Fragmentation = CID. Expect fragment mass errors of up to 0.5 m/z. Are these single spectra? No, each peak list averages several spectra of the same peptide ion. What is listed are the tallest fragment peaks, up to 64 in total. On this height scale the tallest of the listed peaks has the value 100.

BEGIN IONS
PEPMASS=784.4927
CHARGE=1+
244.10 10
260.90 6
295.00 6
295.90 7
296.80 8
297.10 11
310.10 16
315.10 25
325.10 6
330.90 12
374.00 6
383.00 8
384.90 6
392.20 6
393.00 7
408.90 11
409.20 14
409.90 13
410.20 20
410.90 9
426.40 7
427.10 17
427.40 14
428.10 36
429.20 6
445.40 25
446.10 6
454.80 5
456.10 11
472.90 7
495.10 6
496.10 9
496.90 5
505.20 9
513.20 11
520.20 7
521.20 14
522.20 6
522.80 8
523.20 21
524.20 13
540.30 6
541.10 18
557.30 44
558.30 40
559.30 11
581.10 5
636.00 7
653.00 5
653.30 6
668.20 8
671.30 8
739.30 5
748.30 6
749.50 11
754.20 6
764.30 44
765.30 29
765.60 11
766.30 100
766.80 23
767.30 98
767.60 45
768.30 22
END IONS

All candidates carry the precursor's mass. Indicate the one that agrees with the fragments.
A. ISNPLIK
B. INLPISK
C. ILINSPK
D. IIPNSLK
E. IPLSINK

C, namely ILINSPK.

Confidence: 0.99
Interpreted peaks: 766.30 p-H2O; 428.10 y4-NH3; 523.20 b5-H2O; 541.10 b5 or y5-NH3; 427.10 y4-H2O; 513.20 a5; 244.10 y2; 429.20 y4-NH3 13C